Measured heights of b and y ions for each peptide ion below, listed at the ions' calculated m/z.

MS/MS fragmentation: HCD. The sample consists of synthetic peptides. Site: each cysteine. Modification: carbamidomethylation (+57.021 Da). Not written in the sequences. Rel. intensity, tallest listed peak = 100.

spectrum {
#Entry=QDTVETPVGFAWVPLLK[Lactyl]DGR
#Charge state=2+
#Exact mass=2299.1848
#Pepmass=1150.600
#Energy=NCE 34
(175.1190 38%) (y1)
(232.1404 54%) (y2)
(244.0928 24%) (b2)
(345.1405 34%) (b3)
(347.1674 7%) (y3)
(547.2834 10%) (y4)
(573.2515 8%) (b5)
(870.5043 100%) (y7)
(927.4418 25%) (b9)
(969.5728 24%) (y8)
(1155.6521 25%) (y9)
(1226.6892 22%) (y10)
(1430.7791 19%) (y12)
(1626.9003 42%) (y14)
}

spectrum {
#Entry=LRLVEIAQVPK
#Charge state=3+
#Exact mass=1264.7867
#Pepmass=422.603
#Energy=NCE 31
(135.5999 1%) (b2^2)
(147.1128 33%) (y1)
(236.1499 6%) (y4^2)
(244.1656 100%) (y2)
(270.1924 10%) (b2)
(306.1974 5%) (b5^2)
(328.2105 2%) (y6^2)
(343.2340 20%) (y3)
(362.7394 5%) (b6^2)
(383.2765 14%) (b3)
(398.2580 6%) (b7^2)
(462.2873 2%) (b8^2)
(471.2926 19%) (y4)
(482.3449 37%) (b4)
(542.3297 69%) (y5)
(576.8586 2%) (y10^2)
(611.3875 100%) (b5)
(655.4138 25%) (y6)
(724.4716 22%) (b6)
(784.4564 4%) (y7)
(795.5087 8%) (b7)
(923.5673 8%) (b8)
(1022.6357 1%) (b9)
}

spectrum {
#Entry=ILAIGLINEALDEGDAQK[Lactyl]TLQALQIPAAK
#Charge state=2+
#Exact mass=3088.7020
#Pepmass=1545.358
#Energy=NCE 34
(147.1128 5%) (y1)
(218.1499 14%) (y2)
(227.1754 17%) (b2)
(289.1870 7%) (y3)
(298.2125 16%) (b3)
(386.2398 100%) (y4)
(411.2966 3%) (b4)
(468.3181 40%) (b5)
(499.3239 13%) (y5)
(581.4021 14%) (b6)
(627.3824 5%) (y6)
(740.4665 7%) (y7)
(811.5036 7%) (y8)
(939.5622 4%) (y9)
}

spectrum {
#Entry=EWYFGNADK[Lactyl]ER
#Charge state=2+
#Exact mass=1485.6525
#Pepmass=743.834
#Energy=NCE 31
(175.1190 100%) (y1)
(304.1616 13%) (y2)
(316.1292 91%) (b2)
(431.2067 2%) (y7^2)
(479.1925 14%) (b3)
(504.2776 17%) (y3)
(504.7409 5%) (y8^2)
(619.3046 18%) (y4)
(683.2824 2%) (b5)
(690.3417 19%) (y5)
(804.3846 22%) (y6)
(861.4061 90%) (y7)
(1008.4745 79%) (y8)
(1171.5378 31%) (y9)
}

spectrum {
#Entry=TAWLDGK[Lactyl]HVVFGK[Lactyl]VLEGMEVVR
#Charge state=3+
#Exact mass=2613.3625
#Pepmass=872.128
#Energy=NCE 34
(173.0921 17%) (b2)
(175.1190 41%) (y1)
(274.1874 9%) (y2)
(359.1714 19%) (b3)
(373.2558 10%) (y3)
(472.2554 7%) (b4)
(502.2984 11%) (y4)
(516.2813 4%) (y9^2)
(633.3389 10%) (y5)
(690.3604 84%) (y6)
(692.3564 8%) (b12^2)
(792.4145 3%) (b13^2)
(819.4029 76%) (y7)
(932.4870 100%) (y8)
(981.4789 17%) (b8)
(1031.5554 45%) (y9)
(1072.0645 7%) (y18^2)
(1080.5472 22%) (b9)
(1128.6064 7%) (y19^2)
(1179.6157 27%) (b10)
(1231.6715 7%) (y10)
(1288.6930 23%) (y11)
(1326.6841 9%) (b11)
(1383.7056 11%) (b12)
(1435.7614 23%) (y12)
(1534.8298 19%) (y13)
(1583.8217 5%) (b13)
(1633.8982 4%) (y14)
(1770.9572 3%) (y15)
}

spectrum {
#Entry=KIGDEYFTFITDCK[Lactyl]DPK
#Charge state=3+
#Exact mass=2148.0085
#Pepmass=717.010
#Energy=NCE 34
(147.1128 28%) (y1)
(244.1656 100%) (y2)
(359.1925 8%) (y3)
(414.2347 6%) (b4)
(477.7320 7%) (b8^2)
(543.2773 8%) (b5)
(559.3086 13%) (y4)
(706.3406 22%) (b6)
(853.4091 20%) (b7)
(954.4567 31%) (b8)
(1101.5251 33%) (b9)
(1214.6093 8%) (b10)
}

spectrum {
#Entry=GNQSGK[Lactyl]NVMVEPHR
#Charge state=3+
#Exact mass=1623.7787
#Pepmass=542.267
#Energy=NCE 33
(172.0717 21%) (b2)
(175.1190 26%) (y1)
(205.1190 10%) (y3^2)
(300.1302 6%) (b3)
(312.1779 5%) (y2)
(319.1745 2%) (y5^2)
(384.6947 4%) (y6^2)
(387.1623 3%) (b4)
(409.2306 100%) (y3)
(444.1837 2%) (b5)
(491.2504 1%) (y8^2)
(538.2732 54%) (y4)
(591.3084 2%) (y9^2)
(619.8192 2%) (y10^2)
(637.3416 95%) (y5)
(644.2998 3%) (b6)
(663.3351 2%) (y11^2)
(758.3428 5%) (b7)
(768.3821 92%) (y6)
(857.4112 4%) (b8)
(867.4506 18%) (y7)
(981.4935 25%) (y8)
(988.4517 2%) (b9)
(1238.6310 3%) (y10)
}

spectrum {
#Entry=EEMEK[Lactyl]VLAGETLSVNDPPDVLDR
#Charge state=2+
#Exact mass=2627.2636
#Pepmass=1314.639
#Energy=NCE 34
(175.1190 13%) (y1)
(259.0925 4%) (b2)
(290.1459 4%) (y2)
(390.1329 4%) (b3)
(403.2299 3%) (y3)
(502.2984 13%) (y4)
(519.1755 3%) (b4)
(617.3253 4%) (y5)
(714.3781 3%) (y6)
(719.2916 7%) (b5)
(811.4308 100%) (y7)
(818.3600 4%) (b6)
(1226.6012 5%) (y11)
(1227.5833 4%) (b22^2)
(1440.7329 3%) (y13)
(1626.7970 5%) (y15)
(1697.8341 2%) (y16)
(1810.9181 3%) (y17)
}

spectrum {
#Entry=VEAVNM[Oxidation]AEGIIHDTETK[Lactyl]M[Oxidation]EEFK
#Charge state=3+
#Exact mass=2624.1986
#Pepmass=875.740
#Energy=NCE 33
(147.1128 13%) (y1)
(229.1183 100%) (b2)
(294.1812 23%) (y2)
(300.1554 81%) (b3)
(399.2238 6%) (b4)
(423.2238 5%) (y3)
(552.2664 9%) (y4)
(640.8188 4%) (b12^2)
(699.3018 4%) (y5)
(731.3392 3%) (b7)
(741.8245 10%) (y11^2)
(798.3665 4%) (y12^2)
(854.9086 22%) (y13^2)
(883.4193 14%) (y14^2)
(947.9406 11%) (y15^2)
(983.4592 14%) (y16^2)
(1000.4656 8%) (y7)
(1056.9768 5%) (y17^2)
(1113.9983 17%) (y18^2)
(1129.5082 5%) (y8)
(1163.5325 4%) (y19^2)
(1199.0510 5%) (y20^2)
(1230.5558 12%) (y9)
(1263.5724 4%) (y21^2)
(1280.6304 3%) (b12)
(1345.5828 20%) (y10)
(1482.6417 19%) (y11)
(1595.7257 9%) (y12)
(1708.8098 3%) (y13)
}

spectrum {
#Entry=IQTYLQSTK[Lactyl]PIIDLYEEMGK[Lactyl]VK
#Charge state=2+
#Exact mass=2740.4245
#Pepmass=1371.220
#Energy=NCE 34
(147.1128 12%) (y1)
(242.1499 62%) (b2)
(343.1976 52%) (b3)
(503.3188 16%) (y4)
(506.2609 46%) (b4)
(634.3593 28%) (y5)
(763.4019 16%) (y6)
(892.4445 26%) (y7)
(1055.5078 20%) (y8)
(1168.5918 32%) (y9)
(1283.6188 27%) (y10)
(1396.7029 22%) (y11)
(1606.8397 100%) (y13)
(1995.0355 17%) (y16)
}

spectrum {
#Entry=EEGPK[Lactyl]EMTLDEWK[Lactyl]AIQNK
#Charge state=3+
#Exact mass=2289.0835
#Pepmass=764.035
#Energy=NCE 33
(147.1128 41%) (y1)
(259.0925 13%) (b2)
(261.1557 60%) (y2)
(389.2143 37%) (y3)
(502.2984 41%) (y4)
(573.3355 100%) (y5)
(613.2828 21%) (b5)
(742.3254 15%) (b6)
(773.4516 63%) (y6)
(873.3658 20%) (b7)
(959.5309 28%) (y7)
(974.4135 15%) (b8)
(1087.4976 13%) (b9)
(1202.5245 12%) (b10)
(1203.6005 10%) (y9)
(1331.5671 15%) (b11)
}

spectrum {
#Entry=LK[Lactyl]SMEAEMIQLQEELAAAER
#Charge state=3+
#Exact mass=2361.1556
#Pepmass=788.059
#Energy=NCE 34
(175.1190 32%) (y1)
(201.1234 1%) (b3^2)
(259.1401 1%) (y5^2)
(304.1616 13%) (y2)
(314.2074 24%) (b2)
(366.6835 1%) (b6^2)
(375.1987 32%) (y3)
(401.2395 13%) (b3)
(431.2048 4%) (b7^2)
(446.2358 50%) (y4)
(496.7250 5%) (b8^2)
(508.7540 1%) (y9^2)
(517.2729 62%) (y5)
(532.2800 5%) (b4)
(553.2670 7%) (b9^2)
(565.2960 1%) (y10^2)
(617.2963 1%) (b10^2)
(630.3569 48%) (y6)
(661.3225 10%) (b5)
(673.8384 1%) (b11^2)
(732.3597 15%) (b6)
(759.3995 55%) (y7)
(802.3889 1%) (b13^2)
(861.4022 54%) (b7)
(888.4421 100%) (y8)
(981.4690 3%) (y17^2)
(992.4427 45%) (b8)
(1016.5007 94%) (y9)
(1094.5293 7%) (b19^2)
(1105.5269 10%) (b9)
(1129.5848 78%) (y10)
(1233.5853 4%) (b10)
(1257.6433 38%) (y11)
(1346.6694 2%) (b11)
(1370.7274 6%) (y12)
(1501.7679 2%) (y13)
}

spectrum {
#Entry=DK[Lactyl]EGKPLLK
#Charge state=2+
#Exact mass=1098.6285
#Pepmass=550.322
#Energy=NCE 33
(147.1128 43%) (y1)
(260.1969 25%) (y2)
(316.1503 58%) (b2)
(328.2287 1%) (y6^2)
(364.1847 2%) (b6^2)
(373.2809 4%) (y3)
(392.7500 1%) (y7^2)
(420.7267 3%) (b7^2)
(445.1929 29%) (b3)
(470.3337 74%) (y4)
(477.2687 1%) (b8^2)
(492.8080 28%) (y8^2)
(502.2144 5%) (b4)
(598.4286 6%) (y5)
(630.3093 4%) (b5)
(655.4501 64%) (y6)
(727.3621 2%) (b6)
(784.4927 100%) (y7)
(840.4462 16%) (b7)
(953.5302 13%) (b8)
}